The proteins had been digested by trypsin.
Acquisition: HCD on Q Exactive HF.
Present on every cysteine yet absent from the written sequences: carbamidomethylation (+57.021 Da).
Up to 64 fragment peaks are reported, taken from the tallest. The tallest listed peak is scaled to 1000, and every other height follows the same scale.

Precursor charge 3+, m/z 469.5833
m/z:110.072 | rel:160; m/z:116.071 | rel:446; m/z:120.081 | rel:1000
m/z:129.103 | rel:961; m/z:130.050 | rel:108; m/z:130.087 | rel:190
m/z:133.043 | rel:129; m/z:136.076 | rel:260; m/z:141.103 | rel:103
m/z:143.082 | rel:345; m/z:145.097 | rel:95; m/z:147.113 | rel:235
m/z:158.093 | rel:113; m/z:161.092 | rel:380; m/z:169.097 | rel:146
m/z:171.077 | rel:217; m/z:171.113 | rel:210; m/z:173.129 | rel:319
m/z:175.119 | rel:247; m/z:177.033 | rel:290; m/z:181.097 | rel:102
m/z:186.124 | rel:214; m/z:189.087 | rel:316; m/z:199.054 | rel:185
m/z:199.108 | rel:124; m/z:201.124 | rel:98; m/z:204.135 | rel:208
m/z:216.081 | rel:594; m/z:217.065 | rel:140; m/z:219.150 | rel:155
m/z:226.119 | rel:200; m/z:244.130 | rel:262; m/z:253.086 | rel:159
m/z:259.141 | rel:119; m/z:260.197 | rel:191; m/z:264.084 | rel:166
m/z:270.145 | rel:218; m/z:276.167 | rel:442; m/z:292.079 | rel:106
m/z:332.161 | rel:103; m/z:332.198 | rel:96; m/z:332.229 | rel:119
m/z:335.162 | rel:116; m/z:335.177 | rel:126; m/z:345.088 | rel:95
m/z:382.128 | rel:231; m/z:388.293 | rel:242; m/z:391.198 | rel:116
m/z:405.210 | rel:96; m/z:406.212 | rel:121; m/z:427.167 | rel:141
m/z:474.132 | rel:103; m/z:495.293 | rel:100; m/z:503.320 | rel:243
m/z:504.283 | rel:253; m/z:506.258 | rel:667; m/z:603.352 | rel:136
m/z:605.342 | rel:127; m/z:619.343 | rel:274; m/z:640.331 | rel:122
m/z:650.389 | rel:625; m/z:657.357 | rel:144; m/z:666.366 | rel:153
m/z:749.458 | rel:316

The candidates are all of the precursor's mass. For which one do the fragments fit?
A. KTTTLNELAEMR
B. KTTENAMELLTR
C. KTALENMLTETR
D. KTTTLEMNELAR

Best fit: C
Series b and y, matched ions: 1 for A, 2 for B, 6 for C and 1 for D.

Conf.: 99%
Fragment annotation:
158.093 y1-NH3
175.119 y1
259.141 y2-NH3
276.167 y2
405.210 y3
506.258 y4
619.343 y5
640.331 b6-NH3
657.357 b6
Another precursor seems to contribute: ATVFLAMGK/2 at m/z 469.26, with y1 147.113, y2 204.135, y3 335.177, y4 406.212, b6 603.352, y6 666.366